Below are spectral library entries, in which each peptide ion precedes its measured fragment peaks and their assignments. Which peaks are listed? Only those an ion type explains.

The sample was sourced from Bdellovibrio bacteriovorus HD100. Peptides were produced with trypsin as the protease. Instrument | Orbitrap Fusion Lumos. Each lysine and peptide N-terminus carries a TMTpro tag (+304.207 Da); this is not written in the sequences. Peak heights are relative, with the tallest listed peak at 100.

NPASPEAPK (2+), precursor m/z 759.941
305.2144 18 cleaved tag
419.2579 100 b_1+
451.3200 18 y_1+
548.3724 87 y_2+
587.3459 27 b_3+
619.4078 30 y_3+
674.3775 45 b_4+
845.5004 88 y_5+
900.4728 31 b_6+
971.5126 33 b_7+
1100.6266 66 y_8+
Conf.: 0.99

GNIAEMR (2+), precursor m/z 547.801
201.0865 3 int AE
289.1326 16 y_2-NH3+
305.2149 3 cleaved tag
306.1591 100 y_2+
362.2363 4 b_1+
435.2023 3 y_3+
476.2785 35 b_2+
489.2111 4 y_4-NH3+
506.2392 6 y_4+
538.7960 3 precursor-H2O++
539.2891 3 precursor-NH3++
561.3693 12 a_3+
589.3622 37 b_3+
619.3224 6 y_5+
660.3995 34 b_4+
716.3388 6 y_6-NH3+
733.3663 4 y_6+
761.4476 12 a_5+
789.4418 50 b_5+
Conf.: 0.99

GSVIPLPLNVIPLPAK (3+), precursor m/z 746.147
183.1486 16 int IP-CO
211.1435 16 int IP
214.1180 2 int NV
310.2076 24 y_3++
325.1859 52 int PLN
379.2333 3 int PLPA
421.2787 5 int IPLP
424.2540 21 int PLNV
449.2663 5 b_2+
451.3188 20 y_1+
520.3450 3 a_3+
522.3556 11 y_2+
535.3217 7 int PLPLN
537.3404 2 int PLNVI
548.3348 28 b_3+
619.4081 92 y_3+
633.4255 5 a_4+
634.3861 9 int PLPLNV
661.4186 100 b_4+
732.4926 7 y_4+
758.4702 6 b_5+
829.5443 61 y_5+
843.5597 7 a_6+
871.5543 78 b_6+
942.6284 5 y_6+
1081.6906 2 b_8+
1195.7360 2 b_9+
Conf.: 0.99